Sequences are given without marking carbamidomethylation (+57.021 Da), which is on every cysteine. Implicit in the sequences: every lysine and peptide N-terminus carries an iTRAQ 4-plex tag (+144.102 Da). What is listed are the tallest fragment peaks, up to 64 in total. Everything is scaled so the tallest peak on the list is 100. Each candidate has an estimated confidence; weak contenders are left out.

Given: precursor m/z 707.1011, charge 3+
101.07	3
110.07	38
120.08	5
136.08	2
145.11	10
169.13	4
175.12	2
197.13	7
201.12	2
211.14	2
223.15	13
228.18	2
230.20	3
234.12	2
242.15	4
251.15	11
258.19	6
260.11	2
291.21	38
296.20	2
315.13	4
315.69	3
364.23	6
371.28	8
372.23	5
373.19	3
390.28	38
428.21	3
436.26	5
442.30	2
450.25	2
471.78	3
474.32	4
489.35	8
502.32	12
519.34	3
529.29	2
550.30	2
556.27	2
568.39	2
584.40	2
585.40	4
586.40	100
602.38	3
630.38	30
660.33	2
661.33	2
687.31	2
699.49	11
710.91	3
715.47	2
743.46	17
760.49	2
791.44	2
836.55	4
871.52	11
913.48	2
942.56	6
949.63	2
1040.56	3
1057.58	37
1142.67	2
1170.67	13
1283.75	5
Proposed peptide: ILMQLQADILHIPVVK [secure, 99%]
Modifications: only the fixed ones | Precursor error: -1.3 ppm | Backbone bonds with an ion: 15 of 15 | From protein: Glycerol kinase 2 (Gk2, Q9WU65) | Position in protein: 433-448 | Observed mass: 2118.281 Da
Peaks accounted for: 291.21 [y1] | 390.28 [y2] | 489.35 [y3] | 586.40 [y4] | 699.49 [y5] | 836.55 [y6] | 949.63 [y7] | 258.19 [b1] | 371.28 [b2] | 502.32 [b3] | 630.38 [b4] | 743.46 [b5] | 871.52 [b6] | 942.56 [b7] | 1057.58 [b8] | 1170.67 [b9] | 1283.75 [b10] | 710.91 [b11++] | 568.39 [y4-H2O] | 1040.56 [b8-NH3] | 230.20 [a1] | 474.32 [a3] | 602.38 [a4] | 715.47 [a5] | 1142.67 [a9] | 169.13 [internal-PV-CO] | 197.13 [internal-PV] | 211.14 [internal-IP] | 223.15 [internal-LH-CO] | 242.15 [internal-QL] | 251.15 [internal-LH] | 260.11 [internal-MQ] | 296.20 [internal-PVV] | 315.13 [internal-QAD] | 364.23 [internal-ILH] | 373.19 [internal-LMQ] | 428.21 [internal-LQAD] | 101.07 [imm Q] | 110.07 [imm H] | 145.11 [tag ion]

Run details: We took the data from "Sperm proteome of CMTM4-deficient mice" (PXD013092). Organism(s): Mus musculus. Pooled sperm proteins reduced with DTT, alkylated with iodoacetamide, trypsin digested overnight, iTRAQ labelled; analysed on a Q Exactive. Sample conditions: material: sperm; itraq mix: Cmtm4 knockout and wild type. The proteins underwent trypsin digestion. Tandem mass spectra were obtained on Q Exactive.